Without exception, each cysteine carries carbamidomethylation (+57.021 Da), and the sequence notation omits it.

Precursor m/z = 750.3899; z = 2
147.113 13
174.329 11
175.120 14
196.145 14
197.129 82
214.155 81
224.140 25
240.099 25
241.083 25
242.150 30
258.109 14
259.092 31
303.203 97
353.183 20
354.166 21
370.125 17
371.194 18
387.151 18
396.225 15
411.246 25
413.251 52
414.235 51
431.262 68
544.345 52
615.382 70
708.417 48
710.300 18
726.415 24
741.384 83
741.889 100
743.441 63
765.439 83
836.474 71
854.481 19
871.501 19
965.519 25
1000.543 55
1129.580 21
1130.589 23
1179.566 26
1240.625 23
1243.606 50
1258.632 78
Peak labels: 147.113 y1; 214.155 a2; 224.140 b2-H2O; 240.099 internal-EQ-H2O; 241.083 internal-EE-H2O; 242.150 b2; 258.109 internal-EQ; 259.092 internal-EE; 303.203 y2; 353.183 b3-H2O; 354.166 b3-NH3; 371.194 b3; 387.151 internal-EEQ; 413.251 y3-H2O; 414.235 y3-NH3; 431.262 y3; 544.345 y4; 615.382 y5; 726.415 y6-NH3; 741.384 precursor-H2O++; 741.889 precursor-H2O++ isotope; 743.441 y6; 854.481 y7-NH3; 871.501 y7; 1000.543 y8; 1129.580 y9; 1130.589 y9 isotope; 1179.566 b10-H2O; 1240.625 y10-H2O; 1258.632 y10
Hits:
1. QLEEEQQALQK[+27.9949]K: 90%
Formula: C63H106N18O24 | Calculated monoisotopic mass: 1498.7627 Da | Intensity explained: 72% | Cleavages seen: 10 of 11 | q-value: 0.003 | Source protein: Tropomyosin beta chain (Tpm2, P58774) | Taxon: Mus musculus | Neutral mass: 1498.765 Da

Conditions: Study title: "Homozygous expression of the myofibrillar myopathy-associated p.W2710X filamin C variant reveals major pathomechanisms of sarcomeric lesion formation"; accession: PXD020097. The sample comes from Mus musculus. The digest was prepared with trypsin. Data were collected on Q Exactive.